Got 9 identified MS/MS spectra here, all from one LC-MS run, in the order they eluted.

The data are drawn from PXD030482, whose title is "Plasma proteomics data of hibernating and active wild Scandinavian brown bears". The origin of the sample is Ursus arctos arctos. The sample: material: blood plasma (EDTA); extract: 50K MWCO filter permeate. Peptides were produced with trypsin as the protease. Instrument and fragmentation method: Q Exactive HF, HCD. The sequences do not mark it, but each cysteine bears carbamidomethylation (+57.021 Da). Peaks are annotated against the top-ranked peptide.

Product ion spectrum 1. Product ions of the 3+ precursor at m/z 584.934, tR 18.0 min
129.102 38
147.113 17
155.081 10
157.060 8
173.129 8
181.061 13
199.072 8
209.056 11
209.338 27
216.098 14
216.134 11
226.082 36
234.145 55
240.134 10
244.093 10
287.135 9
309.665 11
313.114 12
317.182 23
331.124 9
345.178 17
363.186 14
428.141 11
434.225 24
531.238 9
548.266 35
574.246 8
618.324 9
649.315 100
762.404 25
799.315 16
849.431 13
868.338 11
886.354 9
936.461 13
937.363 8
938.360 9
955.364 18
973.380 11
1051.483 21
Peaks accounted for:
129.102 → y1-H2O
147.113 → y1
216.098 → a2
216.134 → y2-H2O
226.082 → b2-H2O
234.145 → y2
244.093 → b2
287.135 → int(TNA)
313.114 → b3-H2O
331.124 → b3
345.178 → y3-H2O
363.186 → y3
428.141 → b4-H2O
434.225 → y4
531.238 → y5-NH3
548.266 → y5
649.315 → y6
762.404 → y7
799.315 → b7-H2O
849.431 → y8
886.354 → b8-H2O
936.461 → y9
973.380 → b9-H2O
1051.483 → y10
Sequences that fit:
- ENSDQKDSSLTNAESK, probability 0.99
Monoisotopic mass: 1751.7810 Da
Precursor neutral mass: 1751.780 Da

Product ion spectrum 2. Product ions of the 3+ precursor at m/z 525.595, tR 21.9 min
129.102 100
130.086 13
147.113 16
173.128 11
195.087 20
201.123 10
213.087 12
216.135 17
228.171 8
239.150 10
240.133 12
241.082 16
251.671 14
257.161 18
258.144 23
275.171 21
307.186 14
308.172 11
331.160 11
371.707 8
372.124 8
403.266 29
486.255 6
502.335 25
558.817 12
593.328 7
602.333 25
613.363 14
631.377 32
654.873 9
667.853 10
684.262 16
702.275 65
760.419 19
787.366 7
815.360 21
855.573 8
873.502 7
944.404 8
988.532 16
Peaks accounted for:
129.102 → y1-H2O
130.086 → y1-NH3
147.113 → y1
213.087 → a2
216.135 → int(SK)
228.171 → int(VK)
241.082 → b2
251.671 → y4++
257.161 → y2-H2O
258.144 → y2-NH3
275.171 → y2
307.186 → y5-H2O++
331.160 → int(SKD)
371.707 → y6-H2O++
372.124 → b3
403.266 → y3
486.255 → y8-NH3++
502.335 → y4
558.817 → y9++
593.328 → y10-H2O++
602.333 → y10++
613.363 → y5-H2O
631.377 → y5
667.853 → y11++
684.262 → b6-H2O
702.275 → b6
760.419 → y6
787.366 → a7
815.360 → b7
873.502 → y7
944.404 → b8
988.532 → y8
Sequences that fit:
- [Gln->pyro-Glu]-QEMSKDLEEVKQK, probability 0.99
Monoisotopic mass: 1573.7658 Da
Precursor neutral mass: 1573.763 Da

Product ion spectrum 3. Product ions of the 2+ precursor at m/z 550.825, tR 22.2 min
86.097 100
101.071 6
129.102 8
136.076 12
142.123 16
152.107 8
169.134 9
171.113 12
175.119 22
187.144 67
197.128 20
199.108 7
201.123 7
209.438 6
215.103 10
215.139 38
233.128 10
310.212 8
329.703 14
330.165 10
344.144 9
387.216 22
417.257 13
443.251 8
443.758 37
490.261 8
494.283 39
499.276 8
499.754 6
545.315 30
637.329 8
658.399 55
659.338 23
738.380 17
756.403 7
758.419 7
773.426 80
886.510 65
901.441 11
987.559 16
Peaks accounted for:
86.097 → imm L/I
101.071 → imm Q
175.119 → y1
187.144 → a2
197.128 → b2-H2O
215.139 → b2
310.212 → b3-H2O
329.703 → y5++
330.165 → int(TLD)
387.216 → y6++
417.257 → y3
443.251 → b4
443.758 → y7++
494.283 → y8++
545.315 → y4
658.399 → y5
756.403 → y6-NH3
773.426 → y6
886.510 → y7
987.559 → y8
Sequences that fit:
- LTLDLQNKR, probability 0.99
Monoisotopic mass: 1099.6350 Da
Precursor neutral mass: 1099.635 Da

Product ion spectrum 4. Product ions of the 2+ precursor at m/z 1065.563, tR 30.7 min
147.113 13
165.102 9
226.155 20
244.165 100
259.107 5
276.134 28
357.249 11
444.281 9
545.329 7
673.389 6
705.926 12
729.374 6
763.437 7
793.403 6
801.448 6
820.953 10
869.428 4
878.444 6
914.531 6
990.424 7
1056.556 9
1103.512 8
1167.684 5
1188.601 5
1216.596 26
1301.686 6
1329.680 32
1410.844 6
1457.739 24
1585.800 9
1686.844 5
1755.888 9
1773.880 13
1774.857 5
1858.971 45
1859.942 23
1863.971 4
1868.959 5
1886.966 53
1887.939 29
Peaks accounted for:
147.113 → y1
226.155 → y2-H2O
244.165 → y2
259.107 → b2-NH3
276.134 → b2
357.249 → y3
444.281 → y4
545.329 → y5
673.389 → y6
705.926 → y12++
729.374 → b12++
763.437 → y13++
793.403 → b13++
801.448 → y7
820.953 → y14++
878.444 → b15-H2O++
914.531 → y8
990.424 → b8
1056.556 → p-H2O++
1103.512 → b9
1188.601 → a10
1216.596 → b10
1301.686 → a11
1329.680 → b11
1410.844 → y12
1457.739 → b12
1585.800 → b13
1686.844 → b14
1773.880 → b15
1858.971 → a16
1868.959 → b16-H2O
1886.966 → b16
Sequences that fit:
- FQVDDDNRLLLQQTSLPK, probability 0.99
Monoisotopic mass: 2129.1117 Da
Precursor neutral mass: 2129.111 Da

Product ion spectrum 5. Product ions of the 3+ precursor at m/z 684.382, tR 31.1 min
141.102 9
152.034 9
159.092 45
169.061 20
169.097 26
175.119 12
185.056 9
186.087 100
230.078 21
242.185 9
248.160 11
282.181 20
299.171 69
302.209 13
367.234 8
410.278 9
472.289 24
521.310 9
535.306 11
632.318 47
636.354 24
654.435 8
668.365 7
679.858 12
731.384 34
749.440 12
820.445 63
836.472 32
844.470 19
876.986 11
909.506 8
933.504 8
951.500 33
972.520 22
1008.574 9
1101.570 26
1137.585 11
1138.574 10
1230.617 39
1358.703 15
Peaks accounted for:
141.102 → int(PA-CO)
169.061 → b2-NH3
169.097 → int(PA)
175.119 → y1
186.087 → b2
242.185 → int(LK)
282.181 → int(LPA)
299.171 → b3
410.278 → int(PALK)
472.289 → y4
632.318 → y5
668.365 → int(PALKEE)
679.858 → y11++
731.384 → y6
820.445 → y14++
844.470 → y7
876.986 → y15++
972.520 → y8
1101.570 → y9
1230.617 → y10
1358.703 → y11
Sequences that fit:
- GQLLPALKEEQLVCPVTR, probability 0.99
Monoisotopic mass: 2050.1245 Da
Precursor neutral mass: 2050.124 Da

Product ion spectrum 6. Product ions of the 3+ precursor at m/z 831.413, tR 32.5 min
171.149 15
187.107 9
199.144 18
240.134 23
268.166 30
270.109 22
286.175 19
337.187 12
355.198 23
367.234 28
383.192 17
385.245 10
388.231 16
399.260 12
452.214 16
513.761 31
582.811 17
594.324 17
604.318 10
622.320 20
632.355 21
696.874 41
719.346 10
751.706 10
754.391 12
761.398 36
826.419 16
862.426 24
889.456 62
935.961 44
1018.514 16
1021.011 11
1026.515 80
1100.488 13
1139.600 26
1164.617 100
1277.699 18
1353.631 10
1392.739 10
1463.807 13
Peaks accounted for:
240.134 → b2
270.109 → int(PDG)
337.187 → b3
367.234 → int(GPVI)
383.192 → int(PDGI)
388.231 → y4
452.214 → b4
513.761 → y9++
594.324 → a6
622.320 → b6
632.355 → y6
696.874 → y13++
751.706 → y21+++
754.391 → y14++
761.398 → y7
862.426 → y16++
889.456 → y8
935.961 → y17++
1021.011 → y19++
1026.515 → y9
1100.488 → b10
1139.600 → y10
1353.631 → b13
1392.739 → y13
Sequences that fit:
- [Gln->pyro-Glu]-QKPDGIFSEDGPVIHQEMIGGVR, probability 0.99
Monoisotopic mass: 2491.2166 Da
Precursor neutral mass: 2491.217 Da

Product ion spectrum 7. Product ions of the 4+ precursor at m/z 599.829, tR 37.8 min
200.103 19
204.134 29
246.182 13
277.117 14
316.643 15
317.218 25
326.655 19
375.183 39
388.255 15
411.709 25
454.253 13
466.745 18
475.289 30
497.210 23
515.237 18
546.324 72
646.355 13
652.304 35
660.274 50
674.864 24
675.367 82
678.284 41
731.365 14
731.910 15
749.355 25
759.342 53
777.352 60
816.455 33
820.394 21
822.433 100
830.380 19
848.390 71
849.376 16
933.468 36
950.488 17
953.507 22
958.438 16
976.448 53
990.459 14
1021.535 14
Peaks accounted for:
246.182 → y2
326.655 → b6++
411.709 → b8++
646.355 → y12++
652.304 → b6
674.864 → y13++
816.455 → y8
953.507 → y9
Sequences that fit:
- KAEGEHLGILGPQLHADVGDIVK, probability 0.90
Monoisotopic mass: 2395.2860 Da
Precursor neutral mass: 2395.287 Da
Likely interfering peptide: EGGRDYVAQFEASALGK, charge 3, m/z 599.96; its peaks: y2 204.134, y3 317.218, y4 388.255, y5 475.289, y6 546.324, y7 675.367, b6 678.284, b7 777.352, y8 822.433, b8 848.390, b9 976.448, y10 1021.535

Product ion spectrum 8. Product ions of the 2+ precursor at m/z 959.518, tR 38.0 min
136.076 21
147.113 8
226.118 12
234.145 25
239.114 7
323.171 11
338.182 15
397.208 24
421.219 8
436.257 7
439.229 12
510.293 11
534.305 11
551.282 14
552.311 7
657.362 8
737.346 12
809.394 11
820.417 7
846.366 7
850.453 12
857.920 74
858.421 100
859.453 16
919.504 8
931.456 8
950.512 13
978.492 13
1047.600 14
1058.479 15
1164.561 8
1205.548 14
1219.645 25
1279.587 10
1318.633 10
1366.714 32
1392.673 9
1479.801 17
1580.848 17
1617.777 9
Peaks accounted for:
338.182 → b3
421.219 → b4-H2O
439.229 → b4
534.305 → b5-H2O
552.311 → b5
850.453 → y15-H2O++
859.453 → y15++
919.504 → y8
950.512 → p-H2O++
1047.600 → y9
1219.645 → y11
1366.714 → y12
1479.801 → y13
1580.848 → y14
Sequences that fit:
- SLHTLFGDKLCTVASLR, probability 0.90
Monoisotopic mass: 1917.0142 Da
Precursor neutral mass: 1917.021 Da
Likely interfering peptide: TTPPQLDADGTYFLYSK, charge 2, m/z 958.97; its peaks: y1 147.113, y2 234.145, b4 397.208, y4 510.293, y5 657.362, y8 978.492, y10 1164.561, y11 1279.587, y12 1392.673, y14 1617.777

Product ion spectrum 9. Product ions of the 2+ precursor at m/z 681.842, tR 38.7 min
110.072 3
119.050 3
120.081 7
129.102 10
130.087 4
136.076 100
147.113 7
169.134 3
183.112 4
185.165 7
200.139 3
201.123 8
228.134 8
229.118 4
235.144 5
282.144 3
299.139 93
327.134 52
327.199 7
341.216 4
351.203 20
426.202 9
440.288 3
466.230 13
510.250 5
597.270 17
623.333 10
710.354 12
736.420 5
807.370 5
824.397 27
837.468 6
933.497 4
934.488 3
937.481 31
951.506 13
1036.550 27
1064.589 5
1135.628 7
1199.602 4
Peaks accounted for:
120.081 → imm F
129.102 → y1-H2O
130.087 → y1-NH3
136.076 → imm Y
147.113 → y1
200.139 → int(IN-CO)
228.134 → int(IN)
299.139 → y5++
327.134 → b2
341.216 → int(INL)
351.203 → y3
426.202 → b3
440.288 → int(VINL)
466.230 → y4
597.270 → y5
710.354 → y6
807.370 → y7-NH3
824.397 → y7
937.481 → y8
1036.550 → y9
1199.602 → y10
Sequences that fit:
- YYVINLMDGFK, probability 0.99
Monoisotopic mass: 1361.6690 Da
Precursor neutral mass: 1361.669 Da
Likely interfering peptide: EVALNTIIFMGR, charge 2, m/z 682.37; its peaks: b2 229.118, y4 510.250, y5 623.333, y6 736.420, y7 837.468, y8 951.506, y9 1064.589, y10 1135.628